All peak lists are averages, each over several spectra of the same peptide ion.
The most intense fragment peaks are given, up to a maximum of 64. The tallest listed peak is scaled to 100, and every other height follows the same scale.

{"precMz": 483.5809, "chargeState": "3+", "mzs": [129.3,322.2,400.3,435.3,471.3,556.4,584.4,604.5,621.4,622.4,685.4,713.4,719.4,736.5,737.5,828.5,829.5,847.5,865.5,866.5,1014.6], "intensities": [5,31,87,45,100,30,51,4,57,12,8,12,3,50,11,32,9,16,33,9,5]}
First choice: RGADALEDWLFR, 0.99
Mods: none | Formula: C65H97N19O19 | Monoisotopic mass: 1447.7208 Da | Order not shown by the fragments: R1-D4, F11-R12
Ions assigned: y2+ = 322.2, y3+ = 435.3, y4+ = 621.4, y5+ = 736.5, y6+ = 865.5, b4+ = 400.3, b5+ = 471.3, b6+ = 584.4, b7+ = 713.4, b8+ = 828.5, b9+ = 1014.6, y4-NH3+ = 604.5, y5-NH3+ = 719.4, y6-H2O+ = 847.5, a1+ = 129.3, a7+ = 685.4, y4+ M+1 = 622.4, y5+ M+1 = 737.5, b8+ M+1 = 829.5, y6+ M+1 = 866.5

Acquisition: In terms of species, the sample is from Zea mays. For these spectra the fragmentation method was HCD. Fragments were measured at unit resolution, so match them within 0.5 m/z.